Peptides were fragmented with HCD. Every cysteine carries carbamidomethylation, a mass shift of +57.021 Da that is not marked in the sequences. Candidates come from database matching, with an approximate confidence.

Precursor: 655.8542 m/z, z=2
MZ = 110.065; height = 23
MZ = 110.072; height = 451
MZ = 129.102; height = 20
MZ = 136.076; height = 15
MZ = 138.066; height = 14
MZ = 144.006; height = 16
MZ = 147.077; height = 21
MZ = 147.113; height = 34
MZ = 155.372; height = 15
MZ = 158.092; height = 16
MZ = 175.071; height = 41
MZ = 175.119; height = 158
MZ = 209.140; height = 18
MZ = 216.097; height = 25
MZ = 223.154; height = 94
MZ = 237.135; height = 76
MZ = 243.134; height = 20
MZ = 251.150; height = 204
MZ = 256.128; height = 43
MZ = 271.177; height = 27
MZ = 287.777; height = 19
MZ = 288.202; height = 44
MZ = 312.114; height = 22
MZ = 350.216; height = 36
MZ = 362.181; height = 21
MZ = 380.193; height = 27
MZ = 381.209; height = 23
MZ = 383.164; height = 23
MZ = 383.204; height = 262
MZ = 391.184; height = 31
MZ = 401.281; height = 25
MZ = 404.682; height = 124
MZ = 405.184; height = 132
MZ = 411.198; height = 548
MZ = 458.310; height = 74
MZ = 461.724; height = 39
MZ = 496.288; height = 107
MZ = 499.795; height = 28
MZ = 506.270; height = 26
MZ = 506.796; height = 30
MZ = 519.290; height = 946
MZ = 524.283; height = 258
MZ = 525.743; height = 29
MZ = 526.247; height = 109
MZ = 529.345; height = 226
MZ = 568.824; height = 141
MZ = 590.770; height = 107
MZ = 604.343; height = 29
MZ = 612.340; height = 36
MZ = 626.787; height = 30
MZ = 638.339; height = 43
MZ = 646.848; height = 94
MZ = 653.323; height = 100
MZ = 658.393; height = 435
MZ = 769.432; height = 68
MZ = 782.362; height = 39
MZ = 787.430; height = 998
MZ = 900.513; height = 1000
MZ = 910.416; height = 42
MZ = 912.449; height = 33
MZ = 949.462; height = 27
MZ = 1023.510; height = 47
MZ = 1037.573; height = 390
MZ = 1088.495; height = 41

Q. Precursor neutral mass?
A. In daltons, 1309.694, from (m/z − 1.00728) × 2.

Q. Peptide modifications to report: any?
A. No, nothing to report.

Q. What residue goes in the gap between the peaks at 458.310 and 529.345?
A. The difference is 71.035, which corresponds to alanine (A), residue mass 71.037.

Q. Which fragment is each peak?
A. H immonium 110.072, a2 147.077, y1-NH3 158.092, b2 175.071, y1 175.119, int VH-CO 209.140, int HL-CO 223.154, int VH 237.135, int LE 243.134, int HL 251.150, b3-H2O 256.128, y2-NH3 271.177, y2 288.202, int VHL 350.216, int HLE-H2O 362.181, int HLE 380.193, a4 383.204, b4 411.198, y4 458.310, a5 496.288, b5-H2O 506.270, y9++ 519.290, b5 524.283, y5 529.345, y10++ 568.824, y11++ 612.340, precursor-H2O++ 646.848, b6 653.323, y6 658.393, b7 782.362, y7 787.430, y8 900.513, b10 1023.510, y9 1037.573

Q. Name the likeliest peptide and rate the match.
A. SSVHLEEAGILR
Probability correct: 0.99